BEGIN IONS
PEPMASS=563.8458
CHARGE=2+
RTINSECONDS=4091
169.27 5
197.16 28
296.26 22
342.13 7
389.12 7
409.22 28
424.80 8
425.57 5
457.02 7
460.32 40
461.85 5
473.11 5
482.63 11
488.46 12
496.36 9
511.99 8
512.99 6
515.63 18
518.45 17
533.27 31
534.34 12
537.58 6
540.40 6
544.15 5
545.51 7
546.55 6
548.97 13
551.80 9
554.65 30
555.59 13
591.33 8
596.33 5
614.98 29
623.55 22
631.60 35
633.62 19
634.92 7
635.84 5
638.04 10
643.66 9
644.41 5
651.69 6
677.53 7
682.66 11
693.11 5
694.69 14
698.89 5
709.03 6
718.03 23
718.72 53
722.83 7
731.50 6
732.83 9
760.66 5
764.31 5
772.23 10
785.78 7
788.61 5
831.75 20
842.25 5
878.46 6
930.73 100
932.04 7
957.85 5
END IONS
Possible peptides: {"PVVLSLETLR": "99%"}
Formula: C51H91N13O15
Monoisotopic mass: 1125.6758 Da
Precursor error: +1.1 ppm
Intensity explained: 39%
Bond coverage: 6 of 9
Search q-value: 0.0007
Source protein: Nesprin-2 (SYNE2, Q8WXH0)
Taxon: Homo sapiens
Precursor neutral mass: 1125.677 Da
Residues the ladder does not order: E7-R10
Identified fragments:
a2 169.27
b2 197.16
b3 296.26
b4 409.22
b5 496.36
y9²⁺ 515.63
y4 518.45
y5 631.60
y6 718.72
y7 831.75
y8 930.73

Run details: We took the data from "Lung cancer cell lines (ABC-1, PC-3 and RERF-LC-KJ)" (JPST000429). The analysed material came from Homo sapiens. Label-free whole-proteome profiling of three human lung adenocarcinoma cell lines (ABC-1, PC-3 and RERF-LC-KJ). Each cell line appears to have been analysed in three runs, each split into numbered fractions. Sample details: strain: PC-3; material: cells; health: lung adenocarcinoma. Cleaved with trypsin. The instrument was LTQ Orbitrap, and the fragmentation method was CID. Low-resolution MS/MS; allow 0.5 m/z on fragment masses.